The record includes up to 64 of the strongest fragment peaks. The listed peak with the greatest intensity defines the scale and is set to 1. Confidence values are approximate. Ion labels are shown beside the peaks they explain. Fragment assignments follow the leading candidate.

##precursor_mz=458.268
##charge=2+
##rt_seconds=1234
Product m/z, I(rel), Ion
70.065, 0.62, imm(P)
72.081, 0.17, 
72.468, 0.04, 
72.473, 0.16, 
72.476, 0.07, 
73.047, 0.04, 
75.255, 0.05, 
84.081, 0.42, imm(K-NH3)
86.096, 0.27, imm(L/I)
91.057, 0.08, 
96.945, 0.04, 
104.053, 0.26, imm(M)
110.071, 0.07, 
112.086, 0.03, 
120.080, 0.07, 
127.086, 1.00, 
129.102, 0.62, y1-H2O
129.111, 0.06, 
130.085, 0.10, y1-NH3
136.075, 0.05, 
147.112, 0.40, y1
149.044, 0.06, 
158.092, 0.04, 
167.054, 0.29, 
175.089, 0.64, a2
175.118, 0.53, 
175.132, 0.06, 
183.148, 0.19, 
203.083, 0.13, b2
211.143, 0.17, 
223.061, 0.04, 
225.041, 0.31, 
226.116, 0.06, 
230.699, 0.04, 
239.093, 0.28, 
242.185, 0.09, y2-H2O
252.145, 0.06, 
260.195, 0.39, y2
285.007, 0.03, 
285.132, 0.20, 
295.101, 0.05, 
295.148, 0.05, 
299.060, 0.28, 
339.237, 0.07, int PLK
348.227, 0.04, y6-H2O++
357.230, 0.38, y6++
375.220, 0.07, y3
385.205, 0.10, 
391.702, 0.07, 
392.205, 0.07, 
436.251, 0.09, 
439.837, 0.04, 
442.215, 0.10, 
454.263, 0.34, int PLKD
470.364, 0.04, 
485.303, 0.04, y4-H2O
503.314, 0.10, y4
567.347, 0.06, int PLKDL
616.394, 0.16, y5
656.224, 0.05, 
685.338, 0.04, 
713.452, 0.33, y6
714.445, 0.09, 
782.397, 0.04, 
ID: AMPLKDLK, firm
Formula: C41H74N10O11S
Calculated mass: 914.5259 Da
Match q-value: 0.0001
Protein match: Putative Acriflavine resistance protein A (NITMOv2_2411, A0A0K2GCZ0)
Protein positions: 154-161
Organism: Nitrospira moscoviensis
Precursor neutral mass: 914.521 Da
Order taken from the database: A1-M2

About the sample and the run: The sample originates from Nitrospira moscoviensis. Recorded for this sample: run type: fraction series; strain: M-1; genome: NZ_CP011801.1; material: cells; medium: NOB mineral salts medium with nitrite; setting: membrane bioreactor, steady state; extract: soluble protein fraction, high pH reversed-phase fractionated; fraction: high pH fraction 4. Proteins were digested with trypsin. The instrument in this experiment was Q Exactive.